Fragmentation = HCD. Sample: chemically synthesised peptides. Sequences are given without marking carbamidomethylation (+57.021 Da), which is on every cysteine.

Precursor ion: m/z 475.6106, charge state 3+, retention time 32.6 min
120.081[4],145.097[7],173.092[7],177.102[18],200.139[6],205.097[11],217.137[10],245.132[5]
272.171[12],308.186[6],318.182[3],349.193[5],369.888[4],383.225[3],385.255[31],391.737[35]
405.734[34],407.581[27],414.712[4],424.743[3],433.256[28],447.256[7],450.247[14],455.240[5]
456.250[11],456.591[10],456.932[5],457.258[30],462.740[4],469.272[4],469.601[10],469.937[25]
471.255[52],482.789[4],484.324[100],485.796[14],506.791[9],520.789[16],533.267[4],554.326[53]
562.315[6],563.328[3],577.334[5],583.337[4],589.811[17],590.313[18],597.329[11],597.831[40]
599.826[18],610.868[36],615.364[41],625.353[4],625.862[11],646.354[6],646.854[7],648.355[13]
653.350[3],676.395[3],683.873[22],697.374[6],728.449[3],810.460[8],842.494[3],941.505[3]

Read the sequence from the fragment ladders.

With m/z 475.6106 and charge 3+, the precursor has a neutral mass of 1423.810 Da.

With water plus a proton (19.018) as the starting point, the y ladder from the C-terminus reads:
y2 272.171: +253.153 = a gap that may be P + R (this step gives no order)
y3 385.255: +113.084 = L/I
y4 484.324: +99.069 = V
y5 615.364: +131.040 = M
y6 728.449: +113.085 = L/I
y7 842.494: +114.045 = N
Going from the last y ion to the whole peptide (MH+): 582.32 = a gap, left open

The b series is read from the N-terminus and starts from a proton (1.007):
b2 205.097: +204.090 = a gap that may be F + G (this step gives no order)
b3 318.182: +113.085 = L/I
b4 455.240: +137.058 = H
b5 583.337: +128.097 = K
b6 697.374: +114.037 = N
b7 810.460: +113.086 = L/I
b8 941.505: +131.045 = M

Together the steps give [gap 204.090]LHKNLMVL[gap 253.153], with each open stretch written as its mass. Mass does not tell L from I, so L stands for either.

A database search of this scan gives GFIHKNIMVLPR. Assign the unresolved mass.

204.090 = GF (calculated 204.090)
253.153 = PR (calculated 253.154)
The peptide's calculated mass is 1423.812 Da.

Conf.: very high
Fragment annotation: 272.171: y2; 385.255: y3; 484.324: y4; 615.364: y5; 308.186: y5^2; 728.449: y6; 842.494: y7; 485.796: y8^2; 554.326: y9^2; 369.888: y9^3; 610.868: y10^2; 407.581: y10^3; 205.097: b2; 318.182: b3; 455.240: b4; 583.337: b5; 697.374: b6; 349.193: b6^2; 810.460: b7; 405.734: b7^2; 941.505: b8; 471.255: b8^2; 520.789: b9^2; 577.334: b10^2; 625.862: b11^2; 462.740: b8-NH3^2; 177.102: a2; 469.937: prec-NH3^3; 217.137: IM-CO internal; 245.132: IM internal; 120.081: immonium F